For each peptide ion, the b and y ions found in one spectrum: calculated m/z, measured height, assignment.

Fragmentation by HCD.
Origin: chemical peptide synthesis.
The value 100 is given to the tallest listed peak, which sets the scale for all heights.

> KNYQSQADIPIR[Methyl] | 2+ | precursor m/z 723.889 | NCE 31
[
• 189.1346 26 y1
• 243.1452 14 b2
• 399.2714 64 y3
• 512.3555 98 y4
• 534.2671 7 b4
• 621.2991 4 b5
• 627.3824 24 y5
• 659.8411 2 y11++
• 698.4196 37 y6
• 820.3948 3 b7
• 826.4781 32 y7
• 913.5101 100 y8
• 935.4218 30 b8
• 1041.5687 49 y9
• 1048.5059 22 b9
• 1204.6321 71 y10
• 1258.6426 3 b11
• 1318.6750 45 y11
]

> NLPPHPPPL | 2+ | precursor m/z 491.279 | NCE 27
[
• 132.1019 7 y1
• 228.1343 16 b2
• 229.1547 6 y2
• 325.1870 4 b3
• 326.2074 6 y3
• 377.7159 48 y7++
• 423.2602 39 y4
• 434.2580 2 y8++
• 560.3191 10 y5
• 657.3719 7 y6
• 754.4246 100 y7
]

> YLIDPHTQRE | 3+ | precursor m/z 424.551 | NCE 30
[
• 277.1547 14 b2
• 304.1616 2 y2
• 335.6670 37 y5++
• 384.1934 100 y6++
• 432.2201 5 y3
• 441.7068 8 y7++
• 498.2489 8 y8++
• 505.2657 2 b4
• 533.2678 32 y4
• 554.7909 4 y9++
• 670.3267 11 y5
• 767.3795 20 y6
• 882.4064 5 y7
]

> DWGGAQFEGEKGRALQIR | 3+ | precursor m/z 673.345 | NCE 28
[
• 175.1190 2 y1
• 302.1135 14 b2
• 359.1350 3 b3
• 407.2563 1 y7++
• 416.1565 3 b4
• 471.3038 3 y8++
• 487.1936 3 b5
• 564.3358 7 y10++
• 628.8571 7 y11++
• 702.3913 17 y12++
• 766.4206 16 y13++
• 801.9391 9 y14++
• 830.4499 21 y15++
• 858.9606 100 y16++
]

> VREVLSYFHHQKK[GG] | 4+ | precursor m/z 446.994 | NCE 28
[
• 193.1133 1 b3++
• 242.6475 1 b4++
• 256.1768 2 b2
• 261.1557 9 y1
• 327.6877 2 y4++
• 342.7056 3 b6++
• 385.2194 21 b3
• 389.2507 4 y2
• 396.2172 12 y5++
• 396.8685 3 y8+++
• 424.2372 1 b7++
• 469.7514 17 y6++
• 484.2878 85 b4
• 517.3093 4 y3
• 551.2831 24 y7++
• 562.6339 3 y12+++
• 594.7991 100 y8++
• 597.3719 18 b5
• 634.8304 1 b10++
• 651.3411 14 y9++
• 654.3682 14 y4
• 684.4039 8 b6
• 698.8597 1 b11++
• 762.9072 2 b12++
• 791.4271 5 y5
• 847.4672 2 b7
• 938.4955 2 y6
• 994.5356 2 b8
]